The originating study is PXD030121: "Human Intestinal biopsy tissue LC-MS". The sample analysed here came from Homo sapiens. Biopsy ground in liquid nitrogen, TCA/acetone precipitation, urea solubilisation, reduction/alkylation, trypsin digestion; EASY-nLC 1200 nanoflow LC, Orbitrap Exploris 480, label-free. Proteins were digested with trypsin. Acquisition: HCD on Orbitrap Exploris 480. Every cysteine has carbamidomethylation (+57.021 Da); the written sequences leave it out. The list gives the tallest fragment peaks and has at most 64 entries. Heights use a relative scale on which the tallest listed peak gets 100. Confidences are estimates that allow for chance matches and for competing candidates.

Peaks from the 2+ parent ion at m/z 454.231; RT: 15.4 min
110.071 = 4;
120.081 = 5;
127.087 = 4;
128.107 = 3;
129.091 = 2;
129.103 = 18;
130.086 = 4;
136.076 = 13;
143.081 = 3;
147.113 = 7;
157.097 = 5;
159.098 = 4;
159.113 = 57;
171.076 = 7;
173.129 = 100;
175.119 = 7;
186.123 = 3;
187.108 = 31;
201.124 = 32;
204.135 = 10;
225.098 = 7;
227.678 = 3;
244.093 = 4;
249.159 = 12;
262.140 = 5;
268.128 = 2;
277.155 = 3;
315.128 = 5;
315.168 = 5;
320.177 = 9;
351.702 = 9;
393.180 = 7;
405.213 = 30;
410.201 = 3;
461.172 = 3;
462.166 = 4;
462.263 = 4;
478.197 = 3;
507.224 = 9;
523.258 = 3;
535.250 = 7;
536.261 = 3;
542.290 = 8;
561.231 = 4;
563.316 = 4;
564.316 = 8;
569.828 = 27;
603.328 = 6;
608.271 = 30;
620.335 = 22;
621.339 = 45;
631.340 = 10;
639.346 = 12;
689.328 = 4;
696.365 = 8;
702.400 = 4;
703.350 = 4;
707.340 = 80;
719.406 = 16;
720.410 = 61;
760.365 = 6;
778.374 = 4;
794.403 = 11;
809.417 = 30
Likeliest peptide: SIVTNMDK
ID confidence: 0.99
Next best: none close
Modified residues: none
Formula: C37H66N10O14S
Theoretical neutral mass: 906.4481 Da
From protein: Nck-associated protein 1-like (NCKAP1L, P55160)
Taxon: Homo sapiens
Neutral mass: 906.447 Da
Stretches of unproven order: S1-I2
Interpreted peaks: 147.113 y1, 262.140 y2, 393.180 y3, 507.224 y4, 608.271 y5, 707.340 y6, 201.124 b2, 129.103 y1-H2O, 130.086 y1-NH3, 689.328 y6-H2O, 173.129 a2, 315.168 internal VTN, 462.166 internal TNMD